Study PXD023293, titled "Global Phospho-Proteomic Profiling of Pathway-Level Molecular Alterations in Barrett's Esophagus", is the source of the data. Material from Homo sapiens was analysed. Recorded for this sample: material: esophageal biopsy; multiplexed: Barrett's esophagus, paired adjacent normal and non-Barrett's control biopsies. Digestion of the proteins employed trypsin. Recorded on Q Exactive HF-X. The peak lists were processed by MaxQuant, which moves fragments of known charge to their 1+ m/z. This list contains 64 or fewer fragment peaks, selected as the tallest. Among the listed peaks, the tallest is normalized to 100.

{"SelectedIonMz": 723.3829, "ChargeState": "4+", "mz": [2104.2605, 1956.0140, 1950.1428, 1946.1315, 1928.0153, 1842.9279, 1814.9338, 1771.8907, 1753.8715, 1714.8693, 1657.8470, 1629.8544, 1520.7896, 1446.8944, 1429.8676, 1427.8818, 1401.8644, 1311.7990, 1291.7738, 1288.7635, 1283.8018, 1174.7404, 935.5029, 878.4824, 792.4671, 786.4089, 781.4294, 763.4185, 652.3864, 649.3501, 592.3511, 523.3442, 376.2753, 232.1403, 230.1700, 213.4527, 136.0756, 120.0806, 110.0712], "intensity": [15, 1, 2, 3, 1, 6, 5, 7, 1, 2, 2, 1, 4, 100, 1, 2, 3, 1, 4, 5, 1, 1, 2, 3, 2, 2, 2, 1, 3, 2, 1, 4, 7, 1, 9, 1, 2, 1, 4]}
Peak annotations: y1 = 376.2753, y2 = 523.3442, y3 = 652.3864, y4 = 781.4294, y5 = 878.4824, y6 = 935.5029, b4 = 649.3501, b5 = 786.4089, b9 = 1520.7896, b10 = 1657.8470, b11 = 1714.8693, b12 = 1771.8907, b13 = 1842.9279, b14 = 1956.0140, y4-H2O = 763.4185, b12-H2O = 1753.8715, a10 = 1629.8544, a13 = 1814.9338, a14 = 1928.0153, imm(H) = 110.0712, imm(F) = 120.0806, tag ion = 230.1700
Likeliest peptide: [+229.1629]-ASFNHFDK[+229.1629]DHGGALGPEEFK[+229.1629] (prob. 99%)
Mods: a TMT 6/10/11-plex tag on the N-terminus, a TMT 6/10/11-plex tag on K8 and a TMT 6/10/11-plex tag on K20; Molecular formula: C123[13C]12H199N30[15N]3O37; Calculated monoisotopic mass: 2889.5018 Da; Explained intensity: 32%; Backbone bonds with an ion: 13 of 19; Source protein: Alpha-actinin-4 (ACTN4, O43707); Position in protein: 772-791; Organism: Homo sapiens; Stretches of unproven order: A1-N4, F6-D9